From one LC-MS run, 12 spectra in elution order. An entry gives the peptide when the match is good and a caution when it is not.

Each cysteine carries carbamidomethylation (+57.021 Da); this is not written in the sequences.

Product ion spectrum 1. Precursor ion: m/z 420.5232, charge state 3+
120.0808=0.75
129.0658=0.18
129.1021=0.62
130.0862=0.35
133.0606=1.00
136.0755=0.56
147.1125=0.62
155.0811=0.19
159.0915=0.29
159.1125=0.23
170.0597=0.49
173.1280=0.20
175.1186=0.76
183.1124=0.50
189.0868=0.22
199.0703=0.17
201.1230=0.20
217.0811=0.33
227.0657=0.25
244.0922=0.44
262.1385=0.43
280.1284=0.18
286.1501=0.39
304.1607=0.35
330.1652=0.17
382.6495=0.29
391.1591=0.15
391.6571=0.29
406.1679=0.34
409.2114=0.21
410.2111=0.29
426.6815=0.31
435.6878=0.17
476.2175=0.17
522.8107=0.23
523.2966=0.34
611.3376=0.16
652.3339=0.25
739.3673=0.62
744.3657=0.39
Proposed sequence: unknown

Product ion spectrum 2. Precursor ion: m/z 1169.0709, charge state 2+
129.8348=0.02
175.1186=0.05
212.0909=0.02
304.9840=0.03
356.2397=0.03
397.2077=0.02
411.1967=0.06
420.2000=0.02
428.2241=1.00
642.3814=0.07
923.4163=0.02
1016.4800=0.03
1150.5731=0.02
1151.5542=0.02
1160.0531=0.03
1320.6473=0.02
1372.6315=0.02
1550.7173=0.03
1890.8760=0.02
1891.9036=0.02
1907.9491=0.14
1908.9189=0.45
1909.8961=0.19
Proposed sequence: RVGDPPQTLPEEPMEVQGAER via the M+2 peak (low); or RVGDPPQ[+0.9840]TLPEEPMEVQGAER via the M+1 peak (very low)
Peak labels (first sequence):
129.8348=0.02 = n/a
175.1186=0.05 = y1
212.0909=0.02 = n/a
304.9840=0.03 = n/a
356.2397=0.03 = n/a
397.2077=0.02 = n/a
411.1967=0.06 = b4-NH3
420.2000=0.02 = n/a
428.2241=1.00 = b4
642.3814=0.07 = n/a
923.4163=0.02 = n/a
1016.4800=0.03 = y9
1150.5731=0.02 = n/a
1151.5542=0.02 = n/a
1160.0531=0.03 = n/a
1320.6473=0.02 = n/a
1372.6315=0.02 = n/a
1550.7173=0.03 = n/a
1890.8760=0.02 = y17-NH3
1891.9036=0.02 = n/a
1907.9491=0.14 = y17
1908.9189=0.45 = n/a
1909.8961=0.19 = n/a

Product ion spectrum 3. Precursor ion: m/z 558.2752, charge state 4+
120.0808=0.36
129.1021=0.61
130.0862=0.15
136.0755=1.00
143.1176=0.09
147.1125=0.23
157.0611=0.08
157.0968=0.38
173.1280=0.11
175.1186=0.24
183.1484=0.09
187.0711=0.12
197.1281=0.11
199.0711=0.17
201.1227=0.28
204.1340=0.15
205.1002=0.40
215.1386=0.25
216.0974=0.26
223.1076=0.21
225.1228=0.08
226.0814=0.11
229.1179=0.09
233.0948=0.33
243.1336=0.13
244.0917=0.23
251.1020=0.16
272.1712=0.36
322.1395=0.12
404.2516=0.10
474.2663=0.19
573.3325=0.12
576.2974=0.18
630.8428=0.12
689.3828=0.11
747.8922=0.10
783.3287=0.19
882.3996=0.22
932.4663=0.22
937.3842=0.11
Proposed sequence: NELESYAYSLKN[+0.9840]QIGDKEK (fairly high)
Peak labels:
120.0808=0.36 = n/a
129.1021=0.61 = y1-H2O
130.0862=0.15 = y1-NH3
136.0755=1.00 = imm(Y)
143.1176=0.09 = n/a
147.1125=0.23 = y1
157.0611=0.08 = n/a
157.0968=0.38 = n/a
173.1280=0.11 = n/a
175.1186=0.24 = n/a
183.1484=0.09 = n/a
187.0711=0.12 = n/a
197.1281=0.11 = n/a
199.0711=0.17 = n/a
201.1227=0.28 = n/a
204.1340=0.15 = n/a
205.1002=0.40 = n/a
215.1386=0.25 = n/a
216.0974=0.26 = a2
223.1076=0.21 = n/a
225.1228=0.08 = n/a
226.0814=0.11 = b2-H2O
229.1179=0.09 = n/a
233.0948=0.33 = n/a
243.1336=0.13 = n/a
244.0917=0.23 = b2
251.1020=0.16 = n/a
272.1712=0.36 = n/a
322.1395=0.12 = internal SYA
404.2516=0.10 = y3
474.2663=0.19 = n/a
573.3325=0.12 = n/a
576.2974=0.18 = y5
630.8428=0.12 = y11++
689.3828=0.11 = y6
747.8922=0.10 = y13++
783.3287=0.19 = n/a
882.3996=0.22 = n/a
932.4663=0.22 = y8
937.3842=0.11 = n/a

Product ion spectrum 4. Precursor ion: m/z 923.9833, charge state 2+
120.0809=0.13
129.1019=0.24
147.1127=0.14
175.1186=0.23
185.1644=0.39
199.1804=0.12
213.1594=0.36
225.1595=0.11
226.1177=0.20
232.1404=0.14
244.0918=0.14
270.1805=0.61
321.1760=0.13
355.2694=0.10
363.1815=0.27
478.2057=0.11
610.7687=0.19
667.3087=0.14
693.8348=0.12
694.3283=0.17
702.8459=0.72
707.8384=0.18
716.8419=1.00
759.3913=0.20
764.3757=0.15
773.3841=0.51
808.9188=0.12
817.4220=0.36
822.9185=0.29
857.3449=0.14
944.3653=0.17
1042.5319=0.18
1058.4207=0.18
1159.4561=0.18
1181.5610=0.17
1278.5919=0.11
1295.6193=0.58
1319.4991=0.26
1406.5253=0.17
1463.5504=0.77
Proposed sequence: LVLGTHTSDEQNHLVIA (fairly high)
Peak labels:
120.0809=0.13 = n/a
129.1019=0.24 = n/a
147.1127=0.14 = n/a
175.1186=0.23 = n/a
185.1644=0.39 = a2
199.1804=0.12 = n/a
213.1594=0.36 = b2
225.1595=0.11 = n/a
226.1177=0.20 = n/a
232.1404=0.14 = n/a
244.0918=0.14 = n/a
270.1805=0.61 = internal VLG
321.1760=0.13 = n/a
355.2694=0.10 = n/a
363.1815=0.27 = n/a
478.2057=0.11 = n/a
610.7687=0.19 = n/a
667.3087=0.14 = n/a
693.8348=0.12 = n/a
694.3283=0.17 = n/a
702.8459=0.72 = n/a
707.8384=0.18 = b13-H2O++
716.8419=1.00 = b13++
759.3913=0.20 = n/a
764.3757=0.15 = b14-H2O++
773.3841=0.51 = b14++
808.9188=0.12 = n/a
817.4220=0.36 = n/a
822.9185=0.29 = b15++
857.3449=0.14 = n/a
944.3653=0.17 = n/a
1042.5319=0.18 = n/a
1058.4207=0.18 = n/a
1159.4561=0.18 = n/a
1181.5610=0.17 = n/a
1278.5919=0.11 = b12-NH3
1295.6193=0.58 = b12
1319.4991=0.26 = n/a
1406.5253=0.17 = n/a
1463.5504=0.77 = n/a

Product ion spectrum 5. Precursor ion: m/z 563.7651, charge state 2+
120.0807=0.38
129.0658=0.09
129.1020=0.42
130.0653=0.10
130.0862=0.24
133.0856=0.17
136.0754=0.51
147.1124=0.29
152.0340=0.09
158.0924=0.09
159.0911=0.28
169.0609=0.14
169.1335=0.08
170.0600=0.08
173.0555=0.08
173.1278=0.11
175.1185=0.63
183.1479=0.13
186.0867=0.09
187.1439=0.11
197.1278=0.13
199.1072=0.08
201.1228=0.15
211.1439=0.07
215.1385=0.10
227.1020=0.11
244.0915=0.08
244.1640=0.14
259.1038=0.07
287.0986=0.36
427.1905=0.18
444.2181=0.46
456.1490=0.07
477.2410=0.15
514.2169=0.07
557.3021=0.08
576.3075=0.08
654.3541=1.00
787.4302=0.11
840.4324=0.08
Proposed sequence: N[+0.9840]GNWPIPGDR (fairly high)
Peak labels:
120.0807=0.38 = n/a
129.0658=0.09 = n/a
129.1020=0.42 = n/a
130.0653=0.10 = n/a
130.0862=0.24 = n/a
133.0856=0.17 = n/a
136.0754=0.51 = n/a
147.1124=0.29 = n/a
152.0340=0.09 = n/a
158.0924=0.09 = y1-NH3
159.0911=0.28 = imm(W)
169.0609=0.14 = n/a
169.1335=0.08 = n/a
170.0600=0.08 = n/a
173.0555=0.08 = b2
173.1278=0.11 = n/a
175.1185=0.63 = y1
183.1479=0.13 = internal PI-CO
186.0867=0.09 = n/a
187.1439=0.11 = n/a
197.1278=0.13 = n/a
199.1072=0.08 = n/a
201.1228=0.15 = n/a
211.1439=0.07 = internal PI
215.1385=0.10 = n/a
227.1020=0.11 = n/a
244.0915=0.08 = n/a
244.1640=0.14 = n/a
259.1038=0.07 = a3
287.0986=0.36 = b3
427.1905=0.18 = y4-NH3
444.2181=0.46 = y4
456.1490=0.07 = b4-NH3
477.2410=0.15 = n/a
514.2169=0.07 = n/a
557.3021=0.08 = y5
576.3075=0.08 = n/a
654.3541=1.00 = y6
787.4302=0.11 = n/a
840.4324=0.08 = y7

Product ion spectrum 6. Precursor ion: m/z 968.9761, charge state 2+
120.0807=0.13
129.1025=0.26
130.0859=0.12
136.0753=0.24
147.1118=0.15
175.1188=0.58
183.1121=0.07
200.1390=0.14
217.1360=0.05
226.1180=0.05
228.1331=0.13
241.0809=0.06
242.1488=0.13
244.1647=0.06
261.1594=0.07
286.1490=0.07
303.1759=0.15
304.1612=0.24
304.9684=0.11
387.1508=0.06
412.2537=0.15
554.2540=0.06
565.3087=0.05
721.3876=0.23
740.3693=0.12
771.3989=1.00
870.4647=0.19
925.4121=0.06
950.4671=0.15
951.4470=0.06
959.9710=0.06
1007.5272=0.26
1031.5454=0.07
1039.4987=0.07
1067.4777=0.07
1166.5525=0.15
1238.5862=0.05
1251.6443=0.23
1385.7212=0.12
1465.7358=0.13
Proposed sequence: IQTN[+0.9840]NNPFHVPIEEQR (fairly high); or IQTNN[+0.9840]NPFHVPIEEQR (very low)
Peak labels (first sequence):
120.0807=0.13 = imm(F)
129.1025=0.26 = n/a
130.0859=0.12 = n/a
136.0753=0.24 = n/a
147.1118=0.15 = n/a
175.1188=0.58 = y1
183.1121=0.07 = n/a
200.1390=0.14 = n/a
217.1360=0.05 = n/a
226.1180=0.05 = n/a
228.1331=0.13 = n/a
241.0809=0.06 = n/a
242.1488=0.13 = b2
244.1647=0.06 = n/a
261.1594=0.07 = n/a
286.1490=0.07 = y2-NH3
303.1759=0.15 = y2
304.1612=0.24 = n/a
304.9684=0.11 = n/a
387.1508=0.06 = internal EEQ
412.2537=0.15 = n/a
554.2540=0.06 = b5-H2O
565.3087=0.05 = n/a
721.3876=0.23 = n/a
740.3693=0.12 = y12++
771.3989=1.00 = y6
870.4647=0.19 = y7
925.4121=0.06 = n/a
950.4671=0.15 = n/a
951.4470=0.06 = n/a
959.9710=0.06 = precursor-H2O++
1007.5272=0.26 = y8
1031.5454=0.07 = n/a
1039.4987=0.07 = a9
1067.4777=0.07 = b9
1166.5525=0.15 = b10
1238.5862=0.05 = n/a
1251.6443=0.23 = y10
1385.7212=0.12 = n/a
1465.7358=0.13 = n/a

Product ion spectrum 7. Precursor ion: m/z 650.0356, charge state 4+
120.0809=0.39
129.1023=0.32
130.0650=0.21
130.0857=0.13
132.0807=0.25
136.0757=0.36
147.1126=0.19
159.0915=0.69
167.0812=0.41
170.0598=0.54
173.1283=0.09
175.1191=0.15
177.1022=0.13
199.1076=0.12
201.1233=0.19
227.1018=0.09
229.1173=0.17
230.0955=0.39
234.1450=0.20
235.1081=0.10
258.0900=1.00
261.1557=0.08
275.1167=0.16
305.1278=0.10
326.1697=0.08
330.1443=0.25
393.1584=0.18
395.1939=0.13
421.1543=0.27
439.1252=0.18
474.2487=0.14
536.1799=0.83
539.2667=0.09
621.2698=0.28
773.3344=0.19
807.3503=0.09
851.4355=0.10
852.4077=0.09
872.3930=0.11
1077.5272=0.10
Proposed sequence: WYDEYHPEEDLQHTASDFVSK via the M+1 peak (low)
Peak labels:
120.0809=0.39 = imm(F)
129.1023=0.32 = y1-H2O
130.0650=0.21 = n/a
130.0857=0.13 = y1-NH3
132.0807=0.25 = n/a
136.0757=0.36 = imm(Y)
147.1126=0.19 = y1
159.0915=0.69 = imm(W)
167.0812=0.41 = n/a
170.0598=0.54 = n/a
173.1283=0.09 = n/a
175.1191=0.15 = n/a
177.1022=0.13 = n/a
199.1076=0.12 = n/a
201.1233=0.19 = n/a
227.1018=0.09 = n/a
229.1173=0.17 = n/a
230.0955=0.39 = n/a
234.1450=0.20 = y2
235.1081=0.10 = n/a
258.0900=1.00 = n/a
261.1557=0.08 = n/a
275.1167=0.16 = n/a
305.1278=0.10 = n/a
326.1697=0.08 = n/a
330.1443=0.25 = n/a
393.1584=0.18 = n/a
395.1939=0.13 = n/a
421.1543=0.27 = n/a
439.1252=0.18 = n/a
474.2487=0.14 = n/a
536.1799=0.83 = n/a
539.2667=0.09 = n/a
621.2698=0.28 = n/a
773.3344=0.19 = n/a
807.3503=0.09 = n/a
851.4355=0.10 = n/a
852.4077=0.09 = n/a
872.3930=0.11 = n/a
1077.5272=0.10 = n/a

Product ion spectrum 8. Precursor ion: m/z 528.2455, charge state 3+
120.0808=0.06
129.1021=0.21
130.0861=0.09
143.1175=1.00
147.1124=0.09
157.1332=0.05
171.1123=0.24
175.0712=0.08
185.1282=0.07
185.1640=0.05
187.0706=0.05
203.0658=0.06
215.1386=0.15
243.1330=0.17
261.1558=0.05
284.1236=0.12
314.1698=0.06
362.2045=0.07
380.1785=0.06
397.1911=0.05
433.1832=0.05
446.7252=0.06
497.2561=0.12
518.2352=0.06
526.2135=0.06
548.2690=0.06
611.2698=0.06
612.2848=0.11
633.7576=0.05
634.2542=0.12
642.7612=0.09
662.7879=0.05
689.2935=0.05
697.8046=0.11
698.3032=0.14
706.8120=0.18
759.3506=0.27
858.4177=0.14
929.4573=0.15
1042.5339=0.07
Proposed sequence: GLADELALVDADTNK + a calcium ion in place of two protons (+37.947 Da) (site open) (low)
Peak labels:
120.0808=0.06 = n/a
129.1021=0.21 = y1-H2O
130.0861=0.09 = y1-NH3
143.1175=1.00 = a2
147.1124=0.09 = y1
157.1332=0.05 = internal LA-CO
171.1123=0.24 = b2
175.0712=0.08 = n/a
185.1282=0.07 = internal LA
185.1640=0.05 = n/a
187.0706=0.05 = internal AD
203.0658=0.06 = n/a
215.1386=0.15 = internal EL-CO
243.1330=0.17 = internal EL
261.1558=0.05 = y2
284.1236=0.12 = n/a
314.1698=0.06 = internal ELA
362.2045=0.07 = y3
380.1785=0.06 = n/a
397.1911=0.05 = n/a
433.1832=0.05 = n/a
446.7252=0.06 = n/a
497.2561=0.12 = n/a
518.2352=0.06 = n/a
526.2135=0.06 = n/a
548.2690=0.06 = y5
611.2698=0.06 = n/a
612.2848=0.11 = n/a
633.7576=0.05 = n/a
634.2542=0.12 = n/a
642.7612=0.09 = n/a
662.7879=0.05 = y12-NH3++
689.2935=0.05 = n/a
697.8046=0.11 = y13-H2O++
698.3032=0.14 = y13-NH3++
706.8120=0.18 = y13++
759.3506=0.27 = n/a
858.4177=0.14 = n/a
929.4573=0.15 = n/a
1042.5339=0.07 = n/a

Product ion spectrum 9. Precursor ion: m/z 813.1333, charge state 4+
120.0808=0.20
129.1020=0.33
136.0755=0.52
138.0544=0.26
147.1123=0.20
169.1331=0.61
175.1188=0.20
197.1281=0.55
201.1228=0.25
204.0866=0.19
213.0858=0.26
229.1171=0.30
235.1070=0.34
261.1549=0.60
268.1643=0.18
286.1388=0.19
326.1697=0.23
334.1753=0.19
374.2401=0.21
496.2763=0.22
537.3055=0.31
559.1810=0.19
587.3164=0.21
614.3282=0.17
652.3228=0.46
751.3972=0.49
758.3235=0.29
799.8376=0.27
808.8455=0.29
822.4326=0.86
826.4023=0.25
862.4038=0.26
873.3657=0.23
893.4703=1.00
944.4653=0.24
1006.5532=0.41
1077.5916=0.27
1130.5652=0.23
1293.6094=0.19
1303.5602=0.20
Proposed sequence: unassigned

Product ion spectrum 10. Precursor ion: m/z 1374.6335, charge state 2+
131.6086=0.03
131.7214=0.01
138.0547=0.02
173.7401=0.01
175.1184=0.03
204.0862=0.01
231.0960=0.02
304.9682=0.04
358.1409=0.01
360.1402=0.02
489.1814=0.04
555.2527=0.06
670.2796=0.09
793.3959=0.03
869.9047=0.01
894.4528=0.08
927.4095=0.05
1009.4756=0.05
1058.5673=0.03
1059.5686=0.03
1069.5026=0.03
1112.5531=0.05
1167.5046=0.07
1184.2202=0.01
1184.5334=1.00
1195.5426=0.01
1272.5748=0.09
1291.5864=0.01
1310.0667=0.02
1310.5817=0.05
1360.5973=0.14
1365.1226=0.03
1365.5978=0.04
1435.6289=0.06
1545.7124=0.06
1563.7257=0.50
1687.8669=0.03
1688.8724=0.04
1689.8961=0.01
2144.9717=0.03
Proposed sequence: RGFGFVEFEDPRDADDAVYELDGK via the M+1 peak (fairly high)
Peak labels:
131.6086=0.03 = n/a
131.7214=0.01 = n/a
138.0547=0.02 = n/a
173.7401=0.01 = n/a
175.1184=0.03 = n/a
204.0862=0.01 = n/a
231.0960=0.02 = n/a
304.9682=0.04 = n/a
358.1409=0.01 = n/a
360.1402=0.02 = n/a
489.1814=0.04 = n/a
555.2527=0.06 = internal PRDAD
670.2796=0.09 = internal PRDADD
793.3959=0.03 = b7
869.9047=0.01 = b15++
894.4528=0.08 = y8
927.4095=0.05 = b16++
1009.4756=0.05 = y9
1058.5673=0.03 = n/a
1059.5686=0.03 = n/a
1069.5026=0.03 = b9
1112.5531=0.05 = n/a
1167.5046=0.07 = b10-NH3
1184.2202=0.01 = n/a
1184.5334=1.00 = b10
1195.5426=0.01 = y11
1272.5748=0.09 = b22++
1291.5864=0.01 = n/a
1310.0667=0.02 = n/a
1310.5817=0.05 = y12
1360.5973=0.14 = n/a
1365.1226=0.03 = precursor-H2O++
1365.5978=0.04 = precursor-NH3++
1435.6289=0.06 = n/a
1545.7124=0.06 = y14-H2O
1563.7257=0.50 = y14
1687.8669=0.03 = n/a
1688.8724=0.04 = n/a
1689.8961=0.01 = n/a
2144.9717=0.03 = n/a

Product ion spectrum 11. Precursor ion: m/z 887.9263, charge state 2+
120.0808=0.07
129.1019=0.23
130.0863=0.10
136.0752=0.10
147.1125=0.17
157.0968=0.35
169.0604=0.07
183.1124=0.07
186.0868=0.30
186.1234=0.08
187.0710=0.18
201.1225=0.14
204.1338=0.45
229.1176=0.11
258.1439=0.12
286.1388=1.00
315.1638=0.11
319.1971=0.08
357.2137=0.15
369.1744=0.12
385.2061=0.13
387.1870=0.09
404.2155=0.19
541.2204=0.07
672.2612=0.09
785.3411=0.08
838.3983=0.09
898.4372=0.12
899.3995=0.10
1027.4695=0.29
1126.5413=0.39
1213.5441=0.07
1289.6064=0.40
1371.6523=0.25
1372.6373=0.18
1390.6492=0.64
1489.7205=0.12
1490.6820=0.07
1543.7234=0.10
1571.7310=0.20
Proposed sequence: none found

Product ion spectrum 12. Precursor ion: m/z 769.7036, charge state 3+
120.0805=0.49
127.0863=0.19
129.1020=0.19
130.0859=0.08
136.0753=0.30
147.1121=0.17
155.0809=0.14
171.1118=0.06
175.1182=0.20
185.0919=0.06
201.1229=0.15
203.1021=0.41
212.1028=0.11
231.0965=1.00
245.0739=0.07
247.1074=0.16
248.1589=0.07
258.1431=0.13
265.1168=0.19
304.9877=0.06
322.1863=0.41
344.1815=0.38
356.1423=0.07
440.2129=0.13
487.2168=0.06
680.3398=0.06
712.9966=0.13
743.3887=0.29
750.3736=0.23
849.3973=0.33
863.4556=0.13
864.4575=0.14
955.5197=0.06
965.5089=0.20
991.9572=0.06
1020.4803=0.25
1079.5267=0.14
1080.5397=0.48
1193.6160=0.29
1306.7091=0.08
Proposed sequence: LGPGGLDPVEVYESLPEELQK plus a calcium ion in place of two protons (+37.947 Da), site not determined (low)
Peak labels:
120.0805=0.49 = n/a
127.0863=0.19 = n/a
129.1020=0.19 = y1-H2O
130.0859=0.08 = y1-NH3
136.0753=0.30 = imm(Y)
147.1121=0.17 = y1
155.0809=0.14 = n/a
171.1118=0.06 = b2
175.1182=0.20 = n/a
185.0919=0.06 = n/a
201.1229=0.15 = n/a
203.1021=0.41 = n/a
212.1028=0.11 = internal GPG
231.0965=1.00 = n/a
245.0739=0.07 = n/a
247.1074=0.16 = n/a
248.1589=0.07 = n/a
258.1431=0.13 = y2-NH3
265.1168=0.19 = n/a
304.9877=0.06 = n/a
322.1863=0.41 = n/a
344.1815=0.38 = n/a
356.1423=0.07 = internal PEE
440.2129=0.13 = internal PGGLD
487.2168=0.06 = n/a
680.3398=0.06 = n/a
712.9966=0.13 = y19+++
743.3887=0.29 = y6
750.3736=0.23 = n/a
849.3973=0.33 = y14++
863.4556=0.13 = n/a
864.4575=0.14 = n/a
955.5197=0.06 = n/a
965.5089=0.20 = n/a
991.9572=0.06 = y17++
1020.4803=0.25 = y18++
1079.5267=0.14 = n/a
1080.5397=0.48 = n/a
1193.6160=0.29 = n/a
1306.7091=0.08 = n/a

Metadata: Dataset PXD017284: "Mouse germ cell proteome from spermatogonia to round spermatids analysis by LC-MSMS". The sample derives from Mus musculus. The sample: material: male germ cells; time: round spermatids; fraction: fraction 1. Digestion protease: trypsin. Spectra were recorded on Q Exactive HF using HCD fragmentation.